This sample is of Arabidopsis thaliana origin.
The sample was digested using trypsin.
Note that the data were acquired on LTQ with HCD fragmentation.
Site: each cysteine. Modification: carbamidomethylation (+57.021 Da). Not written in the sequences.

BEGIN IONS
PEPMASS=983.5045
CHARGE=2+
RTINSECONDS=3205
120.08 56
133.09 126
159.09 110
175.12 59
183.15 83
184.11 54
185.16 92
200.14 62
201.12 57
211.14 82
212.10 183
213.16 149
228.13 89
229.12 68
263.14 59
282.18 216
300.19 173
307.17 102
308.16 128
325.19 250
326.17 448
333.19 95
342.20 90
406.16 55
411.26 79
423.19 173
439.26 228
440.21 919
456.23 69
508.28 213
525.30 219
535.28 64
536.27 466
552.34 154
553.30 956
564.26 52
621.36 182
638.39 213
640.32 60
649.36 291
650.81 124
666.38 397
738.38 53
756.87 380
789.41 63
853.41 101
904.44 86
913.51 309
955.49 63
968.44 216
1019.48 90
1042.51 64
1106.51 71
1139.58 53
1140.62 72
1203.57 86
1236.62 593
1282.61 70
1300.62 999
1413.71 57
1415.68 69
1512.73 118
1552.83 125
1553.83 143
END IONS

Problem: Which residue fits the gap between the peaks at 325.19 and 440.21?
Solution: The difference is 115.02, which corresponds to aspartate (D), residue mass 115.03.

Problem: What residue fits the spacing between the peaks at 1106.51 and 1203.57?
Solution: The step is 97.06; proline (P) has residue mass 97.05 and matches it.

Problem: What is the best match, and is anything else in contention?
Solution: NPLDLLPPSPM(+15.99)VLDDWK
How sure: confident
Not ruled out: n/a

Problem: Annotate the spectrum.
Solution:
ion	m/z
y(2)	333.19
y(8)	1019.48
y(9)	1106.51
y(10)	1203.57
y(11)	1300.62
y(11)++	650.81
y(12)	1413.71
b(2)	212.10
b(3)	325.19
b(4)	440.21
b(5)	553.30
b(6)	666.38
y(8)-CH4SO	955.49
y(9)-CH4SO	1042.51
y(10)-CH4SO	1139.58
y(11)-CH4SO	1236.62
y(11)-H2O	1282.61
b(3)-H2O	307.17
b(3)-NH3	308.16
b(4)-NH3	423.19
b(5)-H2O	535.28
b(5)-NH3	536.27
b(6)-NH3	649.36
a(2)	184.11
a(5)	525.30
a(6)	638.39
int PL-CO	183.15
int VL-CO	185.16
int LD-CO	201.12
int PL	211.14
int VL	213.16
int LD	229.12
int PLD	326.17
int LDL	342.20
int PLDL	439.26
int PLDLL	552.34
Imm-W	159.09

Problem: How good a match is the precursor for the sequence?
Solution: The m/z calculates to 983.5032, so the error is +1.4 ppm.

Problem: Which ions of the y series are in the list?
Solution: y2, y8, y9, y10, y11 and y12.

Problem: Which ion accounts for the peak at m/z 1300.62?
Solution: The annotation at m/z 1300.62 is y(11), which stands for the last 11 residues (PPSPMVLDDWK), charge 1+.

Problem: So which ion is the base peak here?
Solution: The signal at m/z 1300.62 is annotated y(11): the last 11 residues (PPSPMVLDDWK), charge 1+.